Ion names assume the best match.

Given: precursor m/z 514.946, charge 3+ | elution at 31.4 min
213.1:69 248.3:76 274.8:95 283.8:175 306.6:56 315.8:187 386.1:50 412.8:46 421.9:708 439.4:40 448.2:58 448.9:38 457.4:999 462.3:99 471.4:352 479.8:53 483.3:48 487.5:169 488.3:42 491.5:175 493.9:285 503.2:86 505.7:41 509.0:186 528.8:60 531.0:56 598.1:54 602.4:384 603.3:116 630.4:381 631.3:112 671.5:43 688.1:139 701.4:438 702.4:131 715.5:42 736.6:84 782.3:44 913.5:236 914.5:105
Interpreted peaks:
487.5: y4
602.4: y5
701.4: y6
913.5: y8
457.4: y8(2+)
531.0: y9(2+)
688.1: y12(2+)
736.6: y13(2+)
491.5: y13(3+)
483.3: b5
630.4: b6
315.8: b6(2+)
421.9: b8(2+)
471.4: b9(2+)
528.8: b10(2+)
448.2: y8-H2O(2+)
412.8: b8-H2O(2+)
462.3: b9-H2O(2+)
509.0: precursor-H2O(3+)
488.3: y4 13C
603.3: y5 13C
631.3: b6 13C
702.4: y6 13C
914.5: y8 13C
Likeliest peptide: APKVSM(+15.99)PDVDLNLK
Conf.: 0.99
Competing matches: n/a
Elemental formula: C67H115N17O22S; Explained intensity: 81%; Measured neutral mass: 1541.816 Da; Residues whose order the peaks leave open: K3-S5, P7-D8, L11-K14

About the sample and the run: MS2 spectra: CID, acquired on Orbitrap Fusion ETD. Expect fragment mass errors of up to 0.5 m/z. No biological sample was used; the peptides were synthesised.